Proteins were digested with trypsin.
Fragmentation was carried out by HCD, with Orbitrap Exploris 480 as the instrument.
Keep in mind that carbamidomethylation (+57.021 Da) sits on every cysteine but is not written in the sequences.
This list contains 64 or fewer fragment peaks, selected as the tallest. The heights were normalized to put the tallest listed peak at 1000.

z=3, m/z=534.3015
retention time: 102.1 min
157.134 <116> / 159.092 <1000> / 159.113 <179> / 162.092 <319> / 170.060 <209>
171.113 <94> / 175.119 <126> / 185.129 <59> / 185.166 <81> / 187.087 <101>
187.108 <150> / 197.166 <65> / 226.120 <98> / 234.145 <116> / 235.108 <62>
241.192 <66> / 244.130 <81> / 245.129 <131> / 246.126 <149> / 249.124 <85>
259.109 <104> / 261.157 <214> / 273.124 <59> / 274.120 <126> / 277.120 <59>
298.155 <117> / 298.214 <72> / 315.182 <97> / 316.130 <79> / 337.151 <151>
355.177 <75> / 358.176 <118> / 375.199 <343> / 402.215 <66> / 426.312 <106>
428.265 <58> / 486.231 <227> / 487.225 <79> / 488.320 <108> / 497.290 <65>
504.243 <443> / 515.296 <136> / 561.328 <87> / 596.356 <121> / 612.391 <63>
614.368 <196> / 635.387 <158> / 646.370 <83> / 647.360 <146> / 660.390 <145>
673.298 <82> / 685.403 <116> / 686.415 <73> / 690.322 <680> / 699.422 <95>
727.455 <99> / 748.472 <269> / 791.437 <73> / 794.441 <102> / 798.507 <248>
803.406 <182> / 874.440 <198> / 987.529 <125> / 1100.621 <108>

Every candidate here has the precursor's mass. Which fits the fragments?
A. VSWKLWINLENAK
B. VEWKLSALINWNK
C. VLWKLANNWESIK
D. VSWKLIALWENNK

D - VSWKLIALWENNK. Looking at matched b and y ions, we get 4 for A, 1 for B, 0 for C and 11 for D.

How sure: 99%
Annotated peaks:
- imm(W), 159.09
- y5+, 690.32
- y4+, 504.24
- y3+, 375.20
- y4-H2O+, 486.23
- y2+, 261.16
- y7+, 874.44
- b5+, 614.37
- y6+, 803.41
- a2+, 159.11
- y5-NH3++, 337.15
- b2+, 187.11
- int. SW-CO, 246.13
- int. SWKL, 515.30
- int. SW, 274.12
- y8+, 987.53
- b5-H2O+, 596.36
- y3-NH3+, 358.18
- int. IA-CO, 157.13
- y9+, 1100.62
- int. KLIA, 426.31
- b6+, 727.46
- int. WK, 315.18
- y5-NH3+, 673.30
- y2-NH3+, 244.13
- int. WE, 316.13
- b3-H2O+, 355.18
- int. LIA, 298.21
- int. SWK, 402.22
- int. IA, 185.13
- int. WKL, 428.27